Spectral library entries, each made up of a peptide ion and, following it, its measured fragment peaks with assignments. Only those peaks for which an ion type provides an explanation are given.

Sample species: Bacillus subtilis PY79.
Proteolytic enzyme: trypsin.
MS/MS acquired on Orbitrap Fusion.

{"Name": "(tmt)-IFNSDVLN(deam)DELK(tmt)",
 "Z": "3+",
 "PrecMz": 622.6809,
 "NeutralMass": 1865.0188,
 "mz": [120.08, 185.06, 203.07, 230.17, 231.06, 315.26, 343.26, 344.15, 360.11, 376.28, 489.36, 490.32, 600.39, 604.37, 618.40, 673.39, 691.40, 733.43, 788.42, 789.40, 806.43, 830.45, 831.44, 848.46, 877.50, 905.50, 961.54, 1018.58],
 "y": [2, 2, 2, 14, 4, 4, 12, 2, 3, 31, 20, 10, 4, 8, 17, 6, 5, 13, 3, 3, 100, 3, 3, 27, 6, 22, 7, 3],
 "ion": ["immonium F", "int. SD-H2O", "int. SD", "intact tag", "int. N(deam)D", "a1", "b1", "int. LN(deam)D", "int. N(deam)DE", "y1", "y2", "b2", "y3-H2O", "b3", "y3", "b4-H2O", "b4", "y4", "b5-H2O", "b5-NH3", "b5", "y5-H2O", "y5-NH3", "y5", "a6", "b6", "y6", "b7"]}
Match confidence: confident

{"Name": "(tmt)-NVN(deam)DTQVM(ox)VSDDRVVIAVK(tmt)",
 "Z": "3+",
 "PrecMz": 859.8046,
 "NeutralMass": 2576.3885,
 "mz": [230.17, 316.22, 344.21, 376.28, 415.29, 443.28, 475.35, 546.38, 558.31, 659.47, 673.34, 758.54, 774.39, 874.45, 902.44, 973.52, 1001.51, 1013.71, 1084.55, 1128.74, 1512.90, 1841.08, 1956.10, 2071.13],
 "y": [68, 14, 58, 37, 24, 32, 20, 36, 60, 31, 52, 17, 12, 11, 38, 19, 24, 56, 13, 100, 14, 43, 48, 28],
 "ion": ["intact tag", "a1", "b1", "y1", "a2", "b2", "y2", "y3", "b3", "y4", "b4", "y5", "b5", "a6", "b6", "a7", "b7", "y7", "b8-CH4SO", "y8", "y12-CH4SO", "y15-CH4SO", "y16-CH4SO", "y17-CH4SO"]}
Match confidence: confident

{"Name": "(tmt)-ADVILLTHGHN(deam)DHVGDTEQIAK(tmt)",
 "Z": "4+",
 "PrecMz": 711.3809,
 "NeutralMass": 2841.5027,
 "mz": [110.07, 230.17, 376.28, 416.24, 447.31, 515.30, 560.40, 628.39, 741.47, 854.56, 937.59, 955.61, 1516.80, 1625.86, 1653.86, 1924.98],
 "y": [52, 96, 75, 22, 100, 44, 42, 63, 67, 30, 19, 24, 53, 18, 27, 25],
 "ion": ["immonium H", "intact tag", "y1", "b2", "y2", "b3", "y3", "b4", "b5", "b6", "b7-H2O", "b7", "b12", "a13", "b13", "b16"]}
Match confidence: probable